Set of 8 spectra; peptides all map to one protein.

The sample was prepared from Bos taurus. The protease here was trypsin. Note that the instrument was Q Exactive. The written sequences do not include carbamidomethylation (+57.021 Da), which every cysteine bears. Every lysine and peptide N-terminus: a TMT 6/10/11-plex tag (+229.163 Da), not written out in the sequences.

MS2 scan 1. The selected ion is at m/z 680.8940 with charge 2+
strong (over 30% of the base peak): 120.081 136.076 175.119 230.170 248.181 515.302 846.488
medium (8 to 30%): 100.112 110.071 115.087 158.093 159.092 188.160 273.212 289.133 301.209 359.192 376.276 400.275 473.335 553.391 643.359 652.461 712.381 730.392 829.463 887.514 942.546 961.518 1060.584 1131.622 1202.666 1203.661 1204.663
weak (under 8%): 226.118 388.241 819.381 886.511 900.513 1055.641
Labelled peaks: 175.12 [y1] | 846.49 [y7] | 961.52 [y8] | 1060.58 [y9] | 301.21 [b1] | 400.28 [b2] | 515.30 [b3] | 643.36 [b4] | 730.39 [b5] | 829.46 [b6] | 942.55 [b7] | 1055.64 [b8] | 158.09 [y1-17] | 289.13 [y2-17] | 712.38 [b5-18] | 273.21 [a1] | 230.17 [whole tag]
Peptide call: AVDQSVLLMR
Estimated probability: 0.99

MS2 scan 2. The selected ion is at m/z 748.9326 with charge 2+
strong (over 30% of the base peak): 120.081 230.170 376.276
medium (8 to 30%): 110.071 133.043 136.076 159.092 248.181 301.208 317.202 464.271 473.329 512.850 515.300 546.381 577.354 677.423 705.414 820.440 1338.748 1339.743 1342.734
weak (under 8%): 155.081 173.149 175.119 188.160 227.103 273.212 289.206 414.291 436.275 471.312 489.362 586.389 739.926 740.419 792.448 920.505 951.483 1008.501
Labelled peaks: 376.28 [y1] | 489.36 [y2] | 546.38 [y3] | 677.42 [y4] | 792.45 [y5] | 920.51 [y6] | 317.20 [b1] | 464.27 [b2] | 577.35 [b3] | 705.41 [b4] | 820.44 [b5] | 951.48 [b6] | 1008.50 [b7] | 289.21 [a1] | 436.28 [a2] | 739.93 [parent-18(2+)] | 740.42 [parent-17(2+)] | 120.08 [immonium F] | 230.17 [whole tag]
Peptide call: SFLQDMGLK
Estimated probability: 0.99

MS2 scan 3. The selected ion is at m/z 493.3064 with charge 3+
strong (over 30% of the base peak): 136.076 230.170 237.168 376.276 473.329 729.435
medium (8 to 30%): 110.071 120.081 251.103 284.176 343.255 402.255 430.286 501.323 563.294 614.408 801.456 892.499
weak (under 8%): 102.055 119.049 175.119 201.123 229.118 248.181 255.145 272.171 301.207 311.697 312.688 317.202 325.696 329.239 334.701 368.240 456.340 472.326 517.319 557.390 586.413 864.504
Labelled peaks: 376.28 [y1] | 473.33 [y2] | 237.17 [y2(2+)] | 586.41 [y3] | 864.50 [y5] | 301.21 [b1] | 402.26 [b2] | 501.32 [b3] | 614.41 [b4] | 729.44 [b5] | 892.50 [b6] | 201.12 [internal TV] | 229.12 [internal LN[+0.9840]] | 136.08 [immonium Y] | 230.17 [whole tag]
Peptide call: ATVLN[+0.9840]YLPK
Estimated probability: 0.99

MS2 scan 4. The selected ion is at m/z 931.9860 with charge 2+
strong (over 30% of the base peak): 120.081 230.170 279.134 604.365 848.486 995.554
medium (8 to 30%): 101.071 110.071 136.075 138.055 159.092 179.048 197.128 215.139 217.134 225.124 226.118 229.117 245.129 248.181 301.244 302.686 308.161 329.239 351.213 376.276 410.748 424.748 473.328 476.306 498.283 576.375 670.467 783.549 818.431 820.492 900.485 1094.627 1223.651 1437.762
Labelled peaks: 279.13 [y2] | 329.24 [b1] | 476.31 [b2] | 604.37 [b3] | 848.49 [b5] | 995.55 [b6] | 1094.63 [b7] | 301.24 [a1] | 576.38 [a3] | 820.49 [a5] | 197.13 [internal LT-18] | 215.14 [internal LT] | 217.13 [internal PF-28] | 226.12 [internal QP] | 229.12 [internal VE] | 245.13 [internal PF] | 101.07 [immonium Q] | 120.08 [immonium F] | 136.08 [immonium Y] | 230.17 [whole tag]
Peptide call: VFQPFFVELTM[+15.9949]PY
Estimated probability: 0.99

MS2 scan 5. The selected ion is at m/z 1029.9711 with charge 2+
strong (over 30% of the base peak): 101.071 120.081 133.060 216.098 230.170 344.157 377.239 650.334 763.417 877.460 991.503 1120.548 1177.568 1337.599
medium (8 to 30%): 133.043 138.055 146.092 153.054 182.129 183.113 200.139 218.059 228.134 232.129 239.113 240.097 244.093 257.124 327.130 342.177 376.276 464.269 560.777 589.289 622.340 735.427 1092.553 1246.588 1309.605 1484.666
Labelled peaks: 133.06 [y1] | 232.13 [y2] | 377.24 [b1] | 464.27 [b2] | 650.33 [b4] | 763.42 [b5] | 877.46 [b6] | 991.50 [b7] | 1120.55 [b8] | 1177.57 [b9] | 1337.60 [b10] | 1484.67 [b11] | 342.18 [y3-18] | 622.34 [a4] | 735.43 [a5] | 1092.55 [a8] | 1309.61 [a10] | 200.14 [internal LN-28] | 216.10 [internal SQ] | 218.06 [internal GC] | 228.13 [internal LN] | 244.09 [internal NE] | 257.12 [internal QQ] | 344.16 [internal SQQ] | 101.07 [immonium Q] | 120.08 [immonium F] | 133.04 [immonium C(cam)] | 230.17 [whole tag]
Peptide call: FSGELNNEGCFSQQVN
Estimated probability: 0.99

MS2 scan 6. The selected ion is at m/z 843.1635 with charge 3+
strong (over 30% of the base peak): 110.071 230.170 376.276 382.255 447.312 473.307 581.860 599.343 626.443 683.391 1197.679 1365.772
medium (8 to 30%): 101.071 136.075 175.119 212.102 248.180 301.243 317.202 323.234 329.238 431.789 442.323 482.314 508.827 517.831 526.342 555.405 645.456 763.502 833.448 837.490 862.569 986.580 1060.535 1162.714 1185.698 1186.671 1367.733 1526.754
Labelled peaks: 175.12 [y1] | 645.46 [y3] | 323.23 [y3(2+)] | 986.58 [y6] | 1197.68 [y8] | 599.34 [y8(2+)] | 1365.77 [y10] | 683.39 [y10(2+)] | 329.24 [b1] | 442.32 [b2] | 555.41 [b3] | 626.44 [b4] | 763.50 [b5] | 382.26 [b5(2+)] | 862.57 [b6] | 431.79 [b6(2+)] | 482.31 [b7(2+)] | 517.83 [b8(2+)] | 1162.71 [b9] | 581.86 [b9(2+)] | 473.31 [b7-18(2+)] | 508.83 [b8-18(2+)] | 301.24 [a1] | 837.49 [parent-17(3+)] | 212.10 [internal PN] | 101.07 [immonium Q] | 110.07 [immonium H] | 230.17 [whole tag]
Peptide call: VILAHVTAQPAPNPEDLKR
Estimated probability: 0.99

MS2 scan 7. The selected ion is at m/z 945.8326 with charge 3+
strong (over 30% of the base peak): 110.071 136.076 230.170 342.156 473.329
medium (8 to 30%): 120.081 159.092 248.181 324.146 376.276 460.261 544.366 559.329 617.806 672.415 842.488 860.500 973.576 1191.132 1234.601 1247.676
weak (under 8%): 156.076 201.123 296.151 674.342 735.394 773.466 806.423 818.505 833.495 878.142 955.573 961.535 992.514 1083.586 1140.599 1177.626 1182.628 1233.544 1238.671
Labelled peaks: 342.16 [y2] | 460.26 [b2] | 559.33 [b3] | 672.42 [b4] | 773.47 [b5] | 860.50 [b6] | 973.58 [b7] | 961.54 [b13(2+)] | 1083.59 [b15(2+)] | 1140.60 [b16(2+)] | 1191.13 [b17(2+)] | 1247.68 [b18(2+)] | 324.15 [y2-18] | 842.49 [b6-18] | 955.57 [b7-18] | 1182.63 [b17-17(2+)] | 1238.67 [b18-18(2+)] | 201.12 [internal SL] | 110.07 [immonium H] | 136.08 [immonium Y] | 159.09 [immonium W] | 230.17 [whole tag]
Peptide call: TEVLTSLYEEAVKEDNTIHW
Estimated probability: 0.99

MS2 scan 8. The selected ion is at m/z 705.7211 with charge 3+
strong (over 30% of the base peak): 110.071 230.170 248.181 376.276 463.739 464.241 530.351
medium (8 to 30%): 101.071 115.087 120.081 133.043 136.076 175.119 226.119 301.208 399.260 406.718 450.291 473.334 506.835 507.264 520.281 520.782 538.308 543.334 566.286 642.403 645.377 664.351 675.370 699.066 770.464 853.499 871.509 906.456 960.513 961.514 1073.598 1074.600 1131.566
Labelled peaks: 376.28 [y1] | 473.33 [y2] | 530.35 [y3] | 645.38 [y4] | 906.46 [y6] | 1131.57 [y8] | 566.29 [y8(2+)] | 301.21 [b1] | 543.33 [b3] | 642.40 [b4] | 770.46 [b5] | 871.51 [b6] | 664.35 [y10-18(2+)] | 853.50 [b6-18] | 101.07 [immonium Q] | 133.04 [immonium C(cam)] | 230.17 [whole tag]
Peptide call: ALEVQTLPQTCDGPK
Estimated probability: 0.99

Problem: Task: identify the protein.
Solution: Alpha-2-macroglobulin (A2M, Q7SIH1).